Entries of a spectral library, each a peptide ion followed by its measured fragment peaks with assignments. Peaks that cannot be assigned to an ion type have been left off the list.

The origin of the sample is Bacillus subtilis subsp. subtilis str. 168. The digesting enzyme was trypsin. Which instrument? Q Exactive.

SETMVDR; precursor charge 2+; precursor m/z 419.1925
102.0555 10 E immonium
104.0534 2 M immonium
112.0875 2 R-NH3 immonium
158.0931 4 y1-NH3
175.1192 54 y1
189.0872 97 a2
199.0712 2 b2-H2O
205.1008 11 int. TM-CO
215.0840 2 int. TM-H2O
217.0822 55 b2
233.0956 9 int. TM
273.1195 9 y2-NH3
290.1462 18 y2
300.1209 6 b3-H2O
318.1288 6 b3
372.1863 6 y3-NH3
389.2142 46 y3
503.2292 2 y4-NH3
520.2553 36 y4
621.3029 100 y5
732.3312 5 y6-H2O
Confidence: near certain